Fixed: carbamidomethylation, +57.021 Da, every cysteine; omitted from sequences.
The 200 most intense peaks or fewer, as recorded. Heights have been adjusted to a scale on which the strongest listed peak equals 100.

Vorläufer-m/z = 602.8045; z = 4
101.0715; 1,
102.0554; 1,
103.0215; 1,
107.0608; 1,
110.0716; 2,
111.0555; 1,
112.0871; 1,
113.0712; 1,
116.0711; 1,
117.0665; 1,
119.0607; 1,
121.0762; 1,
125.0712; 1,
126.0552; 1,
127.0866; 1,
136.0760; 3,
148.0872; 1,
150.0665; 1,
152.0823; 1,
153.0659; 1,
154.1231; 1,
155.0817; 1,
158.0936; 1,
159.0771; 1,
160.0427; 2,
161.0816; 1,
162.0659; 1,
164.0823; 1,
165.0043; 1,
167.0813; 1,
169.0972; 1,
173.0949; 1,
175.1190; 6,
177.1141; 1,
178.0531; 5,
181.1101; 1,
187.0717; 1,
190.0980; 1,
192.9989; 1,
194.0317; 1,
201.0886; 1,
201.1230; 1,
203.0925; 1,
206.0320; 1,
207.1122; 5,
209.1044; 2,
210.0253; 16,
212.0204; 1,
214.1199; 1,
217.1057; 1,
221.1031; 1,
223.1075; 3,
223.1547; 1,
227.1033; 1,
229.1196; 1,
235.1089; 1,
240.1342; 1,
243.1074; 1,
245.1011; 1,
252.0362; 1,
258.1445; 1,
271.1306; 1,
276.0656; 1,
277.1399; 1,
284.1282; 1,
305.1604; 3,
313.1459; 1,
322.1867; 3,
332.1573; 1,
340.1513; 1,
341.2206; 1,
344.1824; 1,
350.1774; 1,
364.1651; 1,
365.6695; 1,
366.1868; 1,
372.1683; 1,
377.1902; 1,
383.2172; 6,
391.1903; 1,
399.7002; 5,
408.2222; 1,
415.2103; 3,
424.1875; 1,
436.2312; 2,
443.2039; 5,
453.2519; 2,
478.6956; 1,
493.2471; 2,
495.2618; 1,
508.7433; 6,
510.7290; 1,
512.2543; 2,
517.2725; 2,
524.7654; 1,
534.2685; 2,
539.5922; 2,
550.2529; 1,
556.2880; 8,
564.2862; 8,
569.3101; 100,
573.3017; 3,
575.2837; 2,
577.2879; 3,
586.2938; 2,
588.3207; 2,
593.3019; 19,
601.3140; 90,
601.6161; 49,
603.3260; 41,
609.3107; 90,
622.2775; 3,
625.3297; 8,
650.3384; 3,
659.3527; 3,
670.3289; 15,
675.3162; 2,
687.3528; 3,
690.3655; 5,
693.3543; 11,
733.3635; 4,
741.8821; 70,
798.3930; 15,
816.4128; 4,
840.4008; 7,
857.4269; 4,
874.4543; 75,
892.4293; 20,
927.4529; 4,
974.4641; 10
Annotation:
  101.0715 imm(Q)
  102.0554 imm(E)
  110.0716 imm(H)
  112.0871 imm(R-NH3)
  136.0760 imm(Y)
  158.0936 y(1)-NH3
  159.0771 internal AD-CO
  169.0972 internal PA
  175.1190 y(1)
  181.1101 internal AH-CO
  187.0717 internal AD
  201.1230 internal SL
  207.1122 a(2)
  209.1044 internal AH
  227.1033 internal PE
  235.1089 b(2)
  243.1074 internal NQ
  305.1604 y(5)^2+
  322.1867 internal AHL
  350.1774 y(9)^3+
  366.1868 y(3)-NH3
  372.1683 internal YAH
  383.2172 y(3)
  391.1903 b(7)-NH3^2+
  399.7002 b(7)^2+
  415.2103 a(4)
  436.2312 internal AHLN
  443.2039 b(4)
  512.2543 y(4)
  524.7654 y(9)^2+
  556.2880 b(5)
  593.3019 y(10)^2+
  609.3107 y(5)
  670.3289 b(6)
  693.3543 y(12)^2+
  733.3635 y(13)-NH3^2+
  741.8821 y(13)^2+
  798.3930 b(7)
  892.4293 y(8)
Candidates: {"AYAHLNQQPSLHRPADPEHAR": "confident, 99%"}
Mods: none; Formula: C104H158N36O31; Calculated mass: 2407.1894 Da; Error: -0.2 ppm; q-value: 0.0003; Protein: AB hydrolase-1 domain-containing protein (CHLRE_06g278119v5, A0A2K3DNW7); Organism: Chlamydomonas reinhardtii; Measured neutral mass: 2407.189 Da; Order not shown by the fragments: A1-Y2, A3-H4, S10-L11, P14-D16, H19-A20

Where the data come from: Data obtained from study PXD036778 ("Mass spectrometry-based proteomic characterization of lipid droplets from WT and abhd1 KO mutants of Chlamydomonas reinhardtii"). The biological material was derived from Chlamydomonas reinhardtii. The sample: material: isolated lipid droplets; treatment: nitrogen starvation; genotype: wild type. The peptides result from digestion with trypsin. Acquisition was done on Q Exactive HF.